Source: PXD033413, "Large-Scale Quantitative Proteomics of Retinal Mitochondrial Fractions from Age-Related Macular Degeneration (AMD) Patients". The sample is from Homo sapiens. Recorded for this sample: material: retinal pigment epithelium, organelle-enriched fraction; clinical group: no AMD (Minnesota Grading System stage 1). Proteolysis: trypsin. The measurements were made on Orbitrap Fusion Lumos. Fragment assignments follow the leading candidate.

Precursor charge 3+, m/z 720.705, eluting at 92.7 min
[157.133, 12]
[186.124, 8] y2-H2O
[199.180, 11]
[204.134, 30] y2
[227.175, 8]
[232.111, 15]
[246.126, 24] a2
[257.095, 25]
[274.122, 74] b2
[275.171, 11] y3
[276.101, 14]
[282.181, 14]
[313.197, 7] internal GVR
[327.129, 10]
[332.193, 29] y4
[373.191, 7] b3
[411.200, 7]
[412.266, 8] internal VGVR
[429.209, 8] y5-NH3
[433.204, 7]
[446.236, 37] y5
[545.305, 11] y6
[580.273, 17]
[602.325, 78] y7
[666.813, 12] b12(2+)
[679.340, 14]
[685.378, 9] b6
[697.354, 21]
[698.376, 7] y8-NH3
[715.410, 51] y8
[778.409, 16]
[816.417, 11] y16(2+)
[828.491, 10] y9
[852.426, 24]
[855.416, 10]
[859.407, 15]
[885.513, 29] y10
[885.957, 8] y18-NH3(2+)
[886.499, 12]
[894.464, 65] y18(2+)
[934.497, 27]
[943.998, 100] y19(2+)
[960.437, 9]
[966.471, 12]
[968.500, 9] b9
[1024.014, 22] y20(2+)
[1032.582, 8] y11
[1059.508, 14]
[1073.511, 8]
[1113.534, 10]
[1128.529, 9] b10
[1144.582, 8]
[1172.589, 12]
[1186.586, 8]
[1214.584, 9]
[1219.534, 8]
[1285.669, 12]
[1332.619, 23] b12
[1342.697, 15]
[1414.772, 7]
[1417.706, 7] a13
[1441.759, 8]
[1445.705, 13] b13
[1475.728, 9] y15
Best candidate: LC[Carbamidomethyl]VGVRPGEC[Carbamidomethyl]FGLLGVNGAGK [0.99]
Molecular formula: C93H154N28O27S2 | Cleavages seen: 16 of 20 | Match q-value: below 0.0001 | Taxon: Homo sapiens | Neutral mass: 2159.093 Da | Residues whose order the peaks leave open: G4-V5, P7-E9, G20-K21
Probably mixed in: LLTFNPTYC[Carbamidomethyl]ALK, charge 2, m/z 720.88; its peaks: 227.175 (b2); 852.426 (y7); 966.471 (y8); 1113.534 (y9); 1214.584 (y10)